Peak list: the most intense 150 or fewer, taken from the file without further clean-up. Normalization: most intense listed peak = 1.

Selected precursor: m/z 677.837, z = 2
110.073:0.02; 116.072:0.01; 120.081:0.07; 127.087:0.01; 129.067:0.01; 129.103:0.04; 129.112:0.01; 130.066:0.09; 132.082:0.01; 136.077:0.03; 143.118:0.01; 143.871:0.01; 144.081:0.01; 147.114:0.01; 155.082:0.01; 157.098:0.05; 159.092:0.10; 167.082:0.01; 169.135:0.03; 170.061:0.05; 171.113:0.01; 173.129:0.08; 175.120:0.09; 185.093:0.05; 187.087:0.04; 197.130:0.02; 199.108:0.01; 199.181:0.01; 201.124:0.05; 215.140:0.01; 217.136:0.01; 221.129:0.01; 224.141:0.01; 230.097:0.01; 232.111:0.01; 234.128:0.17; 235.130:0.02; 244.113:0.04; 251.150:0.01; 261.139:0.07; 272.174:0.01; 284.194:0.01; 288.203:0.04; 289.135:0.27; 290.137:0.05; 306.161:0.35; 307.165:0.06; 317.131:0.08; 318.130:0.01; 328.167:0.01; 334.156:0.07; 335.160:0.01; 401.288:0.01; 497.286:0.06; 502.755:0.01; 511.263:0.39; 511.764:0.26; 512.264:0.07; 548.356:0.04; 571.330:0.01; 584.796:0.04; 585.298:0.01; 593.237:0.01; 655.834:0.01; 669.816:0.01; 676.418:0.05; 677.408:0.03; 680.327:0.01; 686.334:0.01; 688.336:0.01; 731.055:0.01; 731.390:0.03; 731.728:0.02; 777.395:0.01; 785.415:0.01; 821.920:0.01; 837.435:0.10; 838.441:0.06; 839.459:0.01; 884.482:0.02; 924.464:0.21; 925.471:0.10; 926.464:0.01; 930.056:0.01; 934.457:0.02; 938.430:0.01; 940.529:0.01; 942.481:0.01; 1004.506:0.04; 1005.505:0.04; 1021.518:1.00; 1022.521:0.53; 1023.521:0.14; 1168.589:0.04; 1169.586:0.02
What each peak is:
mz,ion
175.120,y1 +R
288.203,y2 +L
401.288,y3 +L
548.356,y4 +F
837.435,y6 +C(+57.02)Q(+0.98)
924.464,y7 +S
1021.518,y8 +P
511.263,y8^2
1168.589,y9 +F
584.796,y9^2
334.156,b2 +WF
306.161,a2
157.098,internal PS-CO
167.082,internal PS-H2O
185.093,internal PS
120.081,imm(F)
159.092,imm(W)
307.165,a2+i
335.160,b2+i
511.764,y8^2+i
512.264,y8^2+2i
585.298,y9^2+i
838.441,y6+i
925.471,y7+i
1022.521,y8+i
1023.521,y8+2i
1169.586,y9+i
Call: WFPSC(+57.02)Q(+0.98)FLLR, probability 0.99
Theoretical neutral mass: 1353.6540 Da
Cleavages seen: 8 of 9
Protein's organism: Homo sapiens
Order taken from the database: C5-Q6

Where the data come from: The origin of the sample is Homo sapiens. Protease: trypsin. Fragmentation: HCD.